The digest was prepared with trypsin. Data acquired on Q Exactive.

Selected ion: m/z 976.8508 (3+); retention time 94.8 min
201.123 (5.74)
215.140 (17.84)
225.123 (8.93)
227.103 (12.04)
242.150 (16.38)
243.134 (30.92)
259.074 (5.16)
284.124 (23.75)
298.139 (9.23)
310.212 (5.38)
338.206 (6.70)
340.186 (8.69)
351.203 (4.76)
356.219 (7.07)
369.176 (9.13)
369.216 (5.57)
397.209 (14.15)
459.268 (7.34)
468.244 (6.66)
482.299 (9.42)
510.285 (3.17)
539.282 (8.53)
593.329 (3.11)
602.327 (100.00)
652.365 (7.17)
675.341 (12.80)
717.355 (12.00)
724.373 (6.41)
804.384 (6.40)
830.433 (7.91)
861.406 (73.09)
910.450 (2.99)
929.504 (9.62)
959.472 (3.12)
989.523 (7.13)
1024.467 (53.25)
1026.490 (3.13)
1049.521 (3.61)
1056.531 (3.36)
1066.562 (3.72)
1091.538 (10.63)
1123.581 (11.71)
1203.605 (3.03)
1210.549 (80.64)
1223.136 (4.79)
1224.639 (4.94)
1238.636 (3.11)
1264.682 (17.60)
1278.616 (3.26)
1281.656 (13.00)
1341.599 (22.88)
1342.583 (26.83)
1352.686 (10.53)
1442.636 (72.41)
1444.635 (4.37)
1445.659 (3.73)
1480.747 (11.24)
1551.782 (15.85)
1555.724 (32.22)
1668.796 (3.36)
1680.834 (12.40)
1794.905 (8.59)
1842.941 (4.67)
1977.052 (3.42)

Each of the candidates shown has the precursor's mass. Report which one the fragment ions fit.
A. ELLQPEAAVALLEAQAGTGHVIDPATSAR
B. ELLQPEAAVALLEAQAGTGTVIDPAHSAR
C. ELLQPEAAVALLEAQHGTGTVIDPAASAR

Option A. Matched b and y ions by option: 16 for A, 12 for B and 8 for C.

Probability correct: 99%
Identified fragments: 215.140 a2, 225.123 b2-H2O, 242.150 int. AAV, 243.134 b2, 298.139 int. PEA, 338.206 b3-H2O, 356.219 b3, 369.176 int. PEAA, 468.244 int. LQPE, 539.282 int. PEAAVA, 602.327 y6, 717.355 y7, 830.433 y8, 929.504 y9, 989.523 y20++, 1049.521 y10-NH3, 1066.562 y10, 1123.581 y11, 1223.136 y25++, 1224.639 y12, 1281.656 y13, 1352.686 y14, 1480.747 y15, 1551.782 y16, 1680.834 y17
Likely interfering peptide: GPELLTM(+15.99)WFGESEANVR (2+, m/z 976.46): 284.124 b3, 397.209 b4, 459.268 y4, 675.341 y6, 804.384 y7, 861.406 y8, 1442.636 y12, 1555.724 y13, 1668.796 y14